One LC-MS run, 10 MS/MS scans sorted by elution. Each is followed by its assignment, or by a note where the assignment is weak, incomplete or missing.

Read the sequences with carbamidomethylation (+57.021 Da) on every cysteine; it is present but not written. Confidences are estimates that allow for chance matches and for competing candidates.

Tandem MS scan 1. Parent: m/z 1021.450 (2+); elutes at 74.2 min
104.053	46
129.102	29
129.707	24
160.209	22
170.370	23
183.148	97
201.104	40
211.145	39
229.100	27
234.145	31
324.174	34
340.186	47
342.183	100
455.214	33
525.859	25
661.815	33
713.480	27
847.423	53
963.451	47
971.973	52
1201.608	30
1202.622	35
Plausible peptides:
1) MPIEDSS[Phospho]PEKGREEAASK at M+1, low
2) MPIEDS[Phospho]SPEKGREEAASK at M+1, very low
The doubt is over which residue is modified.
Taxon: Homo sapiens
Observed mass: 2040.885 Da (M+1 peak)
Labelled peaks for the leading candidate:
y2 234.145
y8 847.423
y11 1201.608
b2 229.100
b3 342.183
y1-H2O 129.102
b3-H2O 324.174
a2 201.104
PI-CO internal 183.148
PI internal 211.145
PIE internal 340.186
PIED internal 455.214
immonium M 104.053
y11 M+1 1202.622

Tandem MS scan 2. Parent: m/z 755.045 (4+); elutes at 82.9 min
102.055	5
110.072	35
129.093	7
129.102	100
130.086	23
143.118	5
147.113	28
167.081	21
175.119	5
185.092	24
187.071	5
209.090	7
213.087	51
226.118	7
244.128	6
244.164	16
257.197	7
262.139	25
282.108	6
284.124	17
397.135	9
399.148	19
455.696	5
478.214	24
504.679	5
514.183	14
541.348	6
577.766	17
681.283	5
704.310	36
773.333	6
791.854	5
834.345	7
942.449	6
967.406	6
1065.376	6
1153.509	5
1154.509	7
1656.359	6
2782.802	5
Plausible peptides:
1) KKGLNGCDS[Phospho]PDPDADDSVGHS[Phospho]PESEDK at M+1, high
Bonds covered: 8 of 26
Taxon: Homo sapiens
Observed mass: 3016.151 Da (M+1 peak)
Labelled peaks:
y1 147.113
y2 262.139
y4 478.214
y6 704.310
y8^2+ 504.679
y9 1065.376
b2 257.197
b2^2+ 129.102
b5 541.348
y1-NH3 130.086
y2-H2O 244.128
y7-H3PO4 773.333
y8-H3PO4^2+ 455.696
y9-H3PO4 967.406
y11-H3PO4 1153.509
b9-H3PO4 942.449
b11-H3PO4 1154.509
b11-H3PO4^2+ 577.766
b16-H3PO4^2+ 834.345
PD-CO internal 185.092
DA internal 187.071
PD internal 213.087
PDA internal 284.124
DPDA internal 399.148
immonium E 102.055
immonium H 110.072

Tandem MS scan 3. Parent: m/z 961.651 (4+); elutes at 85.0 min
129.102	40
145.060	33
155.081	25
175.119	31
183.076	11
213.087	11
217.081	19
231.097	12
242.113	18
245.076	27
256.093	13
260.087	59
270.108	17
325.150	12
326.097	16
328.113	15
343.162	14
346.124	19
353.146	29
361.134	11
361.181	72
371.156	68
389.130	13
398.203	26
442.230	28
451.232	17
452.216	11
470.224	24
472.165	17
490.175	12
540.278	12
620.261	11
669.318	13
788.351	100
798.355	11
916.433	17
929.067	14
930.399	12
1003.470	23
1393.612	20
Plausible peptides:
1) SGDETPGSEVPGDKAAEEQGDDQDS[Phospho]EKSKPAGSDGER at M+2, moderate
2) SGDETPGS[Phospho]EVPGDKAAEEQGDDQDSEKSKPAGSDGER at M+2, very low
3) SGDETPGSEVPGDKAAEEQGDDQDSEKS[Phospho]KPAGSDGER at M+2, very low
The doubt is over which residue is modified.
Taxon: Homo sapiens
Observed mass: 3842.575 Da (M+2 peak)
Labelled peaks for the leading candidate:
y1 175.119
y3 361.181
y6 620.261
y8 788.351
y10 1003.470
b2 145.060
b3 260.087
b4 389.130
b5 490.175
y18-H3PO4^2+ 930.399
b5-H2O 472.165
a4 361.134
PG internal 155.081
ET-H2O internal 213.087
SE internal 217.081
ET internal 231.097
PGS internal 242.113
DE internal 245.076
PGD internal 270.108
DET-H2O internal 328.113
TPGS internal 343.162
DET internal 346.124
PGSE internal 371.156
PGDK internal 398.203
PGSEV internal 470.224
PGDKAA internal 540.278

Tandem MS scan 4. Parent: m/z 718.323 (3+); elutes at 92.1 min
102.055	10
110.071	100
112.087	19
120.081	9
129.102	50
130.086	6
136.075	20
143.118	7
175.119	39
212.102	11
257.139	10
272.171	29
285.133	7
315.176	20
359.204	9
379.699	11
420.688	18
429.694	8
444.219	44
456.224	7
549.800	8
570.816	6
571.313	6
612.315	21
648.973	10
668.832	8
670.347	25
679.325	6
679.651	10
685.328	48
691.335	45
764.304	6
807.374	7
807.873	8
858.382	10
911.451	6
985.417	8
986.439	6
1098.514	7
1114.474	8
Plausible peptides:
1) HFRSS[Phospho]ENVLDEEGGRSPR at M+1, low
2) HFRS[Phospho]SENVLDEEGGRSPR at M+1, low
The doubt is over which residue is modified.
Taxon: Homo sapiens
Observed mass: 2151.947 Da (M+1 peak)
Labelled peaks for the leading candidate:
y1 175.119
y2 272.171
y3 359.204
y6^2+ 315.176
y7^2+ 379.699
y8^2+ 444.219
b2 285.133
y6-NH3 612.315
y9-NH3 985.417
y10-NH3 1098.514
y15-H3PO4^2+ 807.374
b7-H3PO4^2+ 420.688
a2 257.139
precursor-H3PO4^3+ 685.328
immonium E 102.055
immonium H 110.071
immonium R-NH3 112.087
immonium F 120.081
y15-H3PO4^2+ M+1 807.873

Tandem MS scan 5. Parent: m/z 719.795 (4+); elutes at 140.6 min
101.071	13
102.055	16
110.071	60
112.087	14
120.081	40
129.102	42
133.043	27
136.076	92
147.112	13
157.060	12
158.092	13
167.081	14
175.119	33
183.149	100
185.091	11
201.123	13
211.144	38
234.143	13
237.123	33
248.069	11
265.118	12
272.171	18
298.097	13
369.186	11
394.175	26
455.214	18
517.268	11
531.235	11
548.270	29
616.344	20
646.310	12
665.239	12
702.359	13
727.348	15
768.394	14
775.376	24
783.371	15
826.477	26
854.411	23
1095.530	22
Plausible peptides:
1) TYS[Phospho]DTDSCSDIPLEDPDRPVHCSK at M+2, very low
2) TYSDTDSCS[Phospho]DIPLEDPDRPVHCSK at M+2, very low
3) TYSDTDS[Phospho]CSDIPLEDPDRPVHCSK at M+2, very low
4) TYSDT[Phospho]DSCSDIPLEDPDRPVHCSK at M+2, very low
The doubt is over which residue is modified.
Taxon: Homo sapiens
Observed mass: 2875.151 Da (M+2 peak)
Labelled peaks for the leading candidate:
y1 147.112
y2 234.143
y3 394.175
y4 531.235
y6 727.348
y9 1095.530
y9^2+ 548.270
y13^2+ 775.376
b2 265.118
y1-H2O 129.102
b6-H3PO4 665.239
a2 237.123
PDR internal 369.186
PLED internal 455.214
immonium E 102.055
immonium H 110.071
immonium R-NH3 112.087
immonium C(cam) 133.043
immonium Y 136.076

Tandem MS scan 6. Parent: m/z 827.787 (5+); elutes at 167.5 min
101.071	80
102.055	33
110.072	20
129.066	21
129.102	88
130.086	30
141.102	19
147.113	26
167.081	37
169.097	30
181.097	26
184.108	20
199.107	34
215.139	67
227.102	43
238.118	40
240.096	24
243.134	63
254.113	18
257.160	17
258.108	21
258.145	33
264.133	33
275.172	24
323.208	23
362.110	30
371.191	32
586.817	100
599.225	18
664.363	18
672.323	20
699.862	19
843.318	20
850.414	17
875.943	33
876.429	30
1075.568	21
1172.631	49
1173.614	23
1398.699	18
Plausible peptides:
1) LEQPEEDKYS[Phospho]KPTAPAPSAPPS[Phospho]PSAPEPPKADLFEQK at M+1, very low
2) LEQPEEDKYSKPT[Phospho]APAPSAPPS[Phospho]PSAPEPPKADLFEQK at M+1, very low
3) LEQPEEDKYSKPTAPAPS[Phospho]APPS[Phospho]PSAPEPPKADLFEQK at M+1, very low
4) LEQPEEDKYS[Phospho]KPTAPAPSAPPSPS[Phospho]APEPPKADLFEQK at M+1, very low
The doubt is over which residue is modified.
Observed mass: 4133.899 Da (M+1 peak)
Labelled peaks for the leading candidate:
y1 147.113
y2 275.172
y5 664.363
y7 850.414
y9 1075.568
y10 1172.631
y10^2+ 586.817
y12 1398.699
y12^2+ 699.862
y18^3+ 672.323
b2 243.134
b3 371.191
y1-H2O 129.102
y1-NH3 130.086
y2-H2O 257.160
y2-NH3 258.145
a2 215.139
AP-CO internal 141.102
AP internal 169.097
PT-H2O internal 181.097
PT internal 199.107
PE internal 227.102
EQ-H2O internal 240.096
EQ internal 258.108
PPK internal 323.208
PPS[Phospho] internal 362.110
immonium Q 101.071
immonium E 102.055

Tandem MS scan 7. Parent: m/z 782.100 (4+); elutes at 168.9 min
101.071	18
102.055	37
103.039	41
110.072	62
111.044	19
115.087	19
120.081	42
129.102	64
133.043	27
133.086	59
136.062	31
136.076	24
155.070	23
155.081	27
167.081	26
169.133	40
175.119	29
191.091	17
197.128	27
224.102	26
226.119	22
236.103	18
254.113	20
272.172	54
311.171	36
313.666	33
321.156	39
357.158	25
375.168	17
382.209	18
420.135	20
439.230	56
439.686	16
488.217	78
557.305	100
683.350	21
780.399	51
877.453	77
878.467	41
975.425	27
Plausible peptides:
1) LTCMQSCSAPVNAGPSSLASEPPGS[Phospho]PSTPR at M+2, high
Bonds covered: 6 of 29
Taxon: Homo sapiens
Observed mass: 3124.371 Da (M+2 peak)
Labelled peaks:
y1 175.119
y2 272.172
y5 557.305
y8^2+ 439.686
y9 975.425
y9^2+ 488.217
b3 375.168
y6-H3PO4^2+ 313.666
y7-H3PO4 683.350
y8-H3PO4 780.399
y9-H3PO4 877.453
y9-H3PO4^2+ 439.230
b2-H2O 197.128
b3-H2O 357.158
GP internal 155.081
AGP internal 226.119
PVN internal 311.171
APVN internal 382.209
CMQ internal 420.135
immonium Q 101.071
immonium E 102.055
immonium C(cam) 133.043

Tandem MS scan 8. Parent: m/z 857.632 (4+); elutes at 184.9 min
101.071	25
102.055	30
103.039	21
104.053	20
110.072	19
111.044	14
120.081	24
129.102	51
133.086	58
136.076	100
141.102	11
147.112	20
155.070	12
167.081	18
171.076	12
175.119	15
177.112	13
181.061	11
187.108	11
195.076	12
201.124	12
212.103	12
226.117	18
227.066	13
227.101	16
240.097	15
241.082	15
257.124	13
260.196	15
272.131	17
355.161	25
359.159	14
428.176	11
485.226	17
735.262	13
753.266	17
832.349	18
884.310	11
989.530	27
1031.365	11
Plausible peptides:
1) RCS[Phospho]VTSMESTVSSGTQTTVQDDPEQFEVIK at M+1, low
2) RCSVTS[Phospho]MESTVSSGTQTTVQDDPEQFEVIK at M+1, very low
The doubt is over which residue is modified.
Observed mass: 3426.499 Da (M+1 peak)
Labelled peaks for the leading candidate:
y1 147.112
y2 260.196
y8 989.530
b8 1031.365
y1-H2O 129.102
b4-H3PO4 485.226
b6-H2O 753.266
b7-H2O 884.310
PEQ internal 355.161
immonium Q 101.071
immonium E 102.055
immonium M 104.053
immonium F 120.081

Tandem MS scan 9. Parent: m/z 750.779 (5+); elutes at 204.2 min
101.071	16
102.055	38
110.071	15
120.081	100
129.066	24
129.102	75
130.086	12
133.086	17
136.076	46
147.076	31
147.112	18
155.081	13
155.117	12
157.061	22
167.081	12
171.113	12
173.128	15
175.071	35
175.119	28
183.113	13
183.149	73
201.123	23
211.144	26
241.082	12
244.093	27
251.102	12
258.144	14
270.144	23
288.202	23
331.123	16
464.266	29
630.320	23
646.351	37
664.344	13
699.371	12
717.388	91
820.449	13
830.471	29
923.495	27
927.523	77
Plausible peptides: unassigned
Observed mass: 3748.859 Da

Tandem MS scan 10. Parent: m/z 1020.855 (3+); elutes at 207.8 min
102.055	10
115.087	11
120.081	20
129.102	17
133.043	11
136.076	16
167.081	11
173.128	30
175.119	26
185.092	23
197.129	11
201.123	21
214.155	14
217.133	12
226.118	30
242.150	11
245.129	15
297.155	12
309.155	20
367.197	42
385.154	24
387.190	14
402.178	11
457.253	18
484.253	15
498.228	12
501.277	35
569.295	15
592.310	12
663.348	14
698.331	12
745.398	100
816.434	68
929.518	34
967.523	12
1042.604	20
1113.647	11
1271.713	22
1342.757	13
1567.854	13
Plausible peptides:
1) TVESGLEVAAAPSVT[Phospho]PQAGTALLAPFPTQR at M+1, low
2) TVESGLEVAAAPS[Phospho]VTPQAGTALLAPFPTQR at M+1, very low
3) TVES[Phospho]GLEVAAAPSVTPQAGTALLAPFPTQR at M+1, very low
The doubt is over which residue is modified.
Taxon: Homo sapiens
Observed mass: 3059.543 Da (M+1 peak)
Labelled peaks for the leading candidate:
y1 175.119
y4 501.277
y6 745.398
y7 816.434
y8 929.518
y9 1042.604
y10 1113.647
y12 1271.713
y13 1342.757
y15 1567.854
b2 201.123
y4-NH3 484.253
y19-H3PO4^2+ 967.523
b6-H2O 569.295
b7-H2O 698.331
a2 173.128
PS-H2O internal 167.081
PS internal 185.092
PF-CO internal 217.133
PQ internal 226.118
VAA internal 242.150
PF internal 245.129
PQA internal 297.155
ESGL internal 387.190
immonium E 102.055
immonium F 120.081

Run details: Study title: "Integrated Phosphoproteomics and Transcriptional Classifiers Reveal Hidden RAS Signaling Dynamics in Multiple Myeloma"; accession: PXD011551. The sample under study is from Homo sapiens. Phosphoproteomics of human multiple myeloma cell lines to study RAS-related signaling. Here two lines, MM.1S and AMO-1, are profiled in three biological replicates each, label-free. The protein sample was treated with trypsin for digestion. The fragmentation method was HCD, and the measurements were made on Q Exactive Plus.